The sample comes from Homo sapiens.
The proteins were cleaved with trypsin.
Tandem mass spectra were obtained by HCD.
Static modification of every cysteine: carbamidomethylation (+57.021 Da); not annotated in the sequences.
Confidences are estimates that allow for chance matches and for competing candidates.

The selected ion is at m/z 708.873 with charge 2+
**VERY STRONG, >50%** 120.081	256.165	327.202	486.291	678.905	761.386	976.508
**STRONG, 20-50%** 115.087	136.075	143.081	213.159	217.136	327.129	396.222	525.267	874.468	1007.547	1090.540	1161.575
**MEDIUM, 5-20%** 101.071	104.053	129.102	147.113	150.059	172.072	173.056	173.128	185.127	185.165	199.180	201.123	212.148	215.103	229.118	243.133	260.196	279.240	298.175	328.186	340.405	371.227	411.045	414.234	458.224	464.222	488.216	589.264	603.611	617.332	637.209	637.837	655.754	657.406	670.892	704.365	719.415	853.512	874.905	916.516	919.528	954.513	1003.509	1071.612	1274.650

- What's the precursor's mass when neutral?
  1415.731 Da, the result of (m/z minus 1.00728) times 2.

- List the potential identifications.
  1. (+43.01)-VIASELGSMPELK (prob. 0.99)

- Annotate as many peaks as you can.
  147.113 y1 +K, 260.196 y2 +L, 486.291 y4 +PE, 617.332 y5 +M, 704.365 y6 +S, 761.386 y7 +G, 874.468 y8 +L, 1003.509 y9 +E, 1090.540 y10 +S, 1161.575 y11 +A, 637.837 y12²⁺ +I, 143.081 b1 +(+43.01)-V, 256.165 b2 +I, 327.202 b3 +A, 414.234 b4 +S, 129.102 y1-H2O, 371.227 y3-H2O, 396.222 b4-H2O, 525.267 b5-H2O, 115.087 a1, 185.127 int IA, 243.133 int EL, 104.053 Imm-M

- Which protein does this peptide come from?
  Leucine--tRNA ligase, cytoplasmic (LARS1, Q9P2J5), residues 971 to 983.

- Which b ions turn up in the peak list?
  b1, b2, b3 and b4.